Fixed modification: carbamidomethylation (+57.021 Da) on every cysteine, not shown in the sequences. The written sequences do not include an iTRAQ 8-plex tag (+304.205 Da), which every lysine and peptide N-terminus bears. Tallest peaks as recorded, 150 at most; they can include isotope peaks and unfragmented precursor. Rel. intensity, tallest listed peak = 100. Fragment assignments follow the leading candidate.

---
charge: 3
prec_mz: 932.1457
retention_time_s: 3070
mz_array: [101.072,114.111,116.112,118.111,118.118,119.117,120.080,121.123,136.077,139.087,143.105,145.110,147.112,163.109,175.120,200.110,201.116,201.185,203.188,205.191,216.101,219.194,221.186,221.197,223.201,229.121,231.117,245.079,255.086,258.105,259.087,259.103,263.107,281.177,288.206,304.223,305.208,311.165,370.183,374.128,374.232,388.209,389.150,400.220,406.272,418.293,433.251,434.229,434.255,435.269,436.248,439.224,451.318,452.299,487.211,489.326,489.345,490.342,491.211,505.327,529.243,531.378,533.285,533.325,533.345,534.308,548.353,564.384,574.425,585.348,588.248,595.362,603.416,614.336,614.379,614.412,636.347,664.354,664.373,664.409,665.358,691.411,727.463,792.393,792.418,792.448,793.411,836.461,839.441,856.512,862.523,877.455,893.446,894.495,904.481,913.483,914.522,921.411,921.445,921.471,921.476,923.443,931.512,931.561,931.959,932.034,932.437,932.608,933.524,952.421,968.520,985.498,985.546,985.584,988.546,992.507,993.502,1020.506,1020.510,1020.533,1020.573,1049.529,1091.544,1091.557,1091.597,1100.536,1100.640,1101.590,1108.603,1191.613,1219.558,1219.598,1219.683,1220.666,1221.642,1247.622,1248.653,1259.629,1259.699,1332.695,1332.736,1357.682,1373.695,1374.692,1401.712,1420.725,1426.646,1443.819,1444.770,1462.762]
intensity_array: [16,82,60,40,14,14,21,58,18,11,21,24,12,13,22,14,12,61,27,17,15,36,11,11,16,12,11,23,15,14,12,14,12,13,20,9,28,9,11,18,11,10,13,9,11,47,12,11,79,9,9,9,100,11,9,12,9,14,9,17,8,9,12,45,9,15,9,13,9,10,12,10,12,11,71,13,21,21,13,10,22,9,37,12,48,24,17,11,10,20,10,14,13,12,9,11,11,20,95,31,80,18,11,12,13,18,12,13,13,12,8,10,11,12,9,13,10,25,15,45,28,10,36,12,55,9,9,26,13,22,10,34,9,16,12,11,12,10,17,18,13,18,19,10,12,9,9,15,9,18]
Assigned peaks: immonium Q at 101.072; tag reporter at 114.111; tag reporter at 116.112; tag reporter at 118.111; tag reporter at 118.118; tag reporter at 119.117; immonium Y at 136.077; internal-MQE at 389.150; internal-AQLS at 400.220; b1 at 434.255; y1 at 451.318; a2 at 505.327; b2 at 533.325; y2 at 614.379; b3 at 664.373; y3 at 727.463; b4 at 792.418; y4 at 856.512; b5 at 921.471; y5-NH3 at 968.520; y5 at 985.546; b6 at 1020.533; b7 at 1091.557; y7 at 1247.622; b9 at 1332.695; y8-H2O at 1357.682; b10-H2O at 1401.712; y9 at 1462.762
Interpretation: EVMQEVAQLSQFDEELYK (99%)
Theoretical neutral mass: 2793.4356 Da; Error: -7.3 ppm; Bonds covered: 14 of 17; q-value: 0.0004; Source protein: serine--tRNA ligase (SARS1, A0ABI7ZLF4); Position in protein: 231-248; Organism: Felis catus; Order taken from the database: Q8-L9, S10-Q11, F12-D13

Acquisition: Sample source (organism): Felis catus. The sample: time: 7 days post-infection. Protein digestion was performed with trypsin. The spectra were recorded on TripleTOF 5600.